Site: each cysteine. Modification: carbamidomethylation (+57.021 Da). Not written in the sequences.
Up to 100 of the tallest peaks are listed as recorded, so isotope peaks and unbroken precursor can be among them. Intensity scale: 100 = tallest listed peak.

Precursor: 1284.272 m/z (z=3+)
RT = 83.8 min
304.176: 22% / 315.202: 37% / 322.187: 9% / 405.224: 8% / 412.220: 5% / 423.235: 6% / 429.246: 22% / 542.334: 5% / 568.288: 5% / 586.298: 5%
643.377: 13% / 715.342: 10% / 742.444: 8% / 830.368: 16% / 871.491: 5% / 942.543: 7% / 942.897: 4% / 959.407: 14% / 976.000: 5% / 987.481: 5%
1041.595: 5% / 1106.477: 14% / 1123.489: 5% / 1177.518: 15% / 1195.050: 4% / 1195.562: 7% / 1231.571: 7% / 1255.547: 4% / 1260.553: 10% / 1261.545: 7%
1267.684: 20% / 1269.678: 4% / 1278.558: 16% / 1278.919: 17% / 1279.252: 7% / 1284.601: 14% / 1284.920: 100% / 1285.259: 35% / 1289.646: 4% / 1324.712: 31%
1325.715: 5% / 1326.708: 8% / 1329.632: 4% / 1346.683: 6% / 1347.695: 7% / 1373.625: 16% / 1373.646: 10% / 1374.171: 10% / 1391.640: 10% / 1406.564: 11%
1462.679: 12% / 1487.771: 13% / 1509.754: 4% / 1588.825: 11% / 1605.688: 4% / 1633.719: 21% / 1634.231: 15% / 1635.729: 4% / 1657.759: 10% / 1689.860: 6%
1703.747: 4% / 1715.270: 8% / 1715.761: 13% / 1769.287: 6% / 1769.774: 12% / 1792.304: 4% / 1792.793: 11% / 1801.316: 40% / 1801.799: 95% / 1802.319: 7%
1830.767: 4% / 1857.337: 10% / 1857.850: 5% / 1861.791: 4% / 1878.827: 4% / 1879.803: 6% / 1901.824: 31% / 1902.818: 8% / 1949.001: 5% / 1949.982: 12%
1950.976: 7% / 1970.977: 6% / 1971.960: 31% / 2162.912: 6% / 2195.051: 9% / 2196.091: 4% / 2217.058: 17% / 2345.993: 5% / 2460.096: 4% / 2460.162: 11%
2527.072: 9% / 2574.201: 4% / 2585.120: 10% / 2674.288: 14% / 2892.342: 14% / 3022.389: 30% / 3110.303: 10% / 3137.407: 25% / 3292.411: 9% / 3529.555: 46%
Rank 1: HIATYEDEFATLAGDSSAPYTTYGPEVAEVTINPAK and a sodium ion in place of a proton (+21.982 Da), position not fixed by the fragments (90%)
Precursor neutral mass: 3849.794 Da
Peak assignments: 315.202 (y3); 429.246 (y4); 542.334 (y5); 643.377 (y6); 742.444 (y7); 871.491 (y8); 942.543 (y9); 1041.595 (y10); 1267.684 (y12); 1324.712 (y13); 1487.771 (y14); 1588.825 (y15); 1689.860 (y16); 1949.982 (y18); 2195.051 (y21); 1195.050 (y23^2); 2460.162 (y24); 2674.288 (y26); 2892.342 (y28); 3529.555 (y33); 1857.337 (y35^2); 322.187 (b3); 423.235 (b4); 586.298 (b5); 715.342 (b6); 830.368 (b7); 959.407 (b8); 1106.477 (b9); 1177.518 (b10); 1278.558 (b11); 1391.640 (b12); 1462.679 (b13); 1830.767 (b17); 1901.824 (b18); 2527.072 (b23); 412.220 (y4-NH3); 1792.304 (y34-NH3^2); 304.176 (b3-H2O); 405.224 (b4-H2O); 568.288 (b5-H2O); 1260.553 (b11-H2O); 1373.646 (b12-H2O); 2345.993 (b22-H2O); 1195.562 (y23^2 iso1); 1261.545 (b11-H2O iso1); 1325.715 (y13 iso1); 1326.708 (y13 iso2); 1792.793 (y34-NH3^2 iso1); 1857.850 (y35^2 iso1); 1902.818 (b18 iso1); 1950.976 (y18 iso1)

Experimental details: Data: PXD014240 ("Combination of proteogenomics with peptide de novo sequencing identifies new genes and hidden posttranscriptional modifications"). The sample is from Sordaria macrospora. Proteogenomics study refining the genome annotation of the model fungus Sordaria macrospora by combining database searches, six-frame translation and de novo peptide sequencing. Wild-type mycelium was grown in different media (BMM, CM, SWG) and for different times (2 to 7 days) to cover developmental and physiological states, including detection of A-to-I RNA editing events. Sample details: strain: R19027 (wild type); genotype: wild type; genome: PRJNA391581; material: mycelium; time: 7 days; medium: BMM liquid medium; method: trypsin digestion, pH 8. Proteins were proteolysed with trypsin.